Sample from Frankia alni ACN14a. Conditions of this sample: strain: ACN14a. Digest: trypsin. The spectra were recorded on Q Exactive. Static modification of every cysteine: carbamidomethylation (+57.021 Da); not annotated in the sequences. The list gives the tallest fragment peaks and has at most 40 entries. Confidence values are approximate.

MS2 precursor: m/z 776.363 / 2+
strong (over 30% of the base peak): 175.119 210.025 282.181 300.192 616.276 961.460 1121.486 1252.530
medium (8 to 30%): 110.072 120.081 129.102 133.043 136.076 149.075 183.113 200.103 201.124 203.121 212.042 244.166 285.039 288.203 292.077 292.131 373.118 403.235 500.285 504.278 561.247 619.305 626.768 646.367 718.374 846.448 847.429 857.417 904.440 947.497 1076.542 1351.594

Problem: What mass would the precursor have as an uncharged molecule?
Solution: 1550.711 Da, the result of (m/z minus 1.00728) times 2.

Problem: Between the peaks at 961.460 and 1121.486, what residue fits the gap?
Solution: A difference of 160.026 is observed; it matches cysteine (C) with carbamidomethylation, residue mass 160.031.

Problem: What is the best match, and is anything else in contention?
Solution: LSVMCGGEVDTVER [very high, 99%]

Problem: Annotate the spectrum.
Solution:
y9: 961.460
y10: 1121.486
b3-H2O: 282.181
y11: 1252.530
y1: 175.119
b3: 300.192
y6: 718.374
y4: 504.278
y8: 904.440
b2: 201.124
y5: 619.305
y10++: 561.247
int(MC): 292.077
Imm-C(cam): 133.043
b2-H2O: 183.113
y12: 1351.594
y11++: 626.768

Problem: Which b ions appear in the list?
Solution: b2 and b3.

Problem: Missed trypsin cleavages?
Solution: None present.